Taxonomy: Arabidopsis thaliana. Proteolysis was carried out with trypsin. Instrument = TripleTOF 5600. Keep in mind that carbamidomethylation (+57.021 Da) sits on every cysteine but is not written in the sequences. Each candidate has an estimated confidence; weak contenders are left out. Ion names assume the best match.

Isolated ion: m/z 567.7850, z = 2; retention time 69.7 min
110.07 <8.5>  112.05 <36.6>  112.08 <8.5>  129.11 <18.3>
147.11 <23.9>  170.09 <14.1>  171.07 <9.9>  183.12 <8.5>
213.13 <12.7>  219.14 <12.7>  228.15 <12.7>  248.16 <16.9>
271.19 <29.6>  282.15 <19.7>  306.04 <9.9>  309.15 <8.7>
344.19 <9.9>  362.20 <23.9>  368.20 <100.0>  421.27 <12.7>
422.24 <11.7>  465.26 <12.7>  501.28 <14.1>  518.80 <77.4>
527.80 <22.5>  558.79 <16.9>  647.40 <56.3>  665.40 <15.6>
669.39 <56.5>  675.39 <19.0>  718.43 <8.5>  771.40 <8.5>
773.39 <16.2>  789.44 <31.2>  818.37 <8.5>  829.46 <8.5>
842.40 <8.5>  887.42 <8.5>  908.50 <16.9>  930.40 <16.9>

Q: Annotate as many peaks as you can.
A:
ion	m/z
y1	147.11
y2	248.16
y3	362.20
y6	669.39
b2	228.15
b8	887.42
y3-H2O	344.19
y7-H2O	818.37
b3-NH3	282.15
b4-H3PO4	368.20
b5-H3PO4	465.26
b7-H3PO4	675.39
b8-H3PO4	789.44
a3	271.19
parent-H3PO4++	518.80
parent-H2O++	558.79
internal-PPIN	422.24

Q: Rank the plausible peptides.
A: RAAS(ph)PPINTK
How sure: 0.99
Next best: none in contention

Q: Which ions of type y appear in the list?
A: y1, y2, y3 and y6.

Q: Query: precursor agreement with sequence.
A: Calculated m/z: 567.7870; error: -3.5 ppm.

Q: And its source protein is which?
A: Katanin p60 ATPase-containing subunit A1 (AAA1, Q9SEX2), residues 89 to 98.

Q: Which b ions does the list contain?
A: b2 and b8.